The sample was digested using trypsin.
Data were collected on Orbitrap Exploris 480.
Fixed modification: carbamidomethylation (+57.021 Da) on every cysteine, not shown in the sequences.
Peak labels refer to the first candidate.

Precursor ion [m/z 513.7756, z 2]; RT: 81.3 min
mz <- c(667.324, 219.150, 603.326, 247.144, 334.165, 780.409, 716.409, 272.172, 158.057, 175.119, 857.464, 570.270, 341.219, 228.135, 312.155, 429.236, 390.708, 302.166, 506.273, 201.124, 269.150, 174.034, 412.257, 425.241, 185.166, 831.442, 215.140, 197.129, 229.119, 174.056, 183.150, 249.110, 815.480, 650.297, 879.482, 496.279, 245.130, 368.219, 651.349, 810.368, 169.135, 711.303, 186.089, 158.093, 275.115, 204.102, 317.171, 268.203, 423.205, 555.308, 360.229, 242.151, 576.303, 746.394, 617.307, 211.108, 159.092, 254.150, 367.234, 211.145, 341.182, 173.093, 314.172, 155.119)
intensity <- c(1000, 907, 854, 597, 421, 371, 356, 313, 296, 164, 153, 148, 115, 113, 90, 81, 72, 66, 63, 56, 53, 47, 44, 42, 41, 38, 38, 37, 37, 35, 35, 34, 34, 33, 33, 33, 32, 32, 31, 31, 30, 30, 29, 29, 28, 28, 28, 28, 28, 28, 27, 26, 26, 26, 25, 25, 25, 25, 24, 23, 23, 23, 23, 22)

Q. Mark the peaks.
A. [(175.119, "y1"), (423.205, "y3"), (570.270, "y4"), (667.324, "y5"), (334.165, "y5^2"), (780.409, "y6"), (390.708, "y6^2"), (879.482, "y7"), (247.144, "b2"), (360.229, "b3"), (158.093, "y1-17"), (506.273, "y4-64"), (603.326, "y5-64"), (650.297, "y5-17"), (302.166, "y5-64^2"), (716.409, "y6-64"), (815.480, "y7-64"), (219.150, "a2"), (183.150, "int LP-28"), (211.145, "int LP"), (245.130, "int PF")]

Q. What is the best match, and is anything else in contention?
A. FVLPFM(ox)TR
Posterior probability: 99%

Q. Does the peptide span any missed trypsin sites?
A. No missed cleavages.

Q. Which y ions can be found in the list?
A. y1, y3, y4, y5, y6 and y7.

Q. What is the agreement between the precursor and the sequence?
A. Calculation gives m/z 513.7757, hence an error of -0.2 ppm.

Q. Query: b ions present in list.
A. b2 and b3.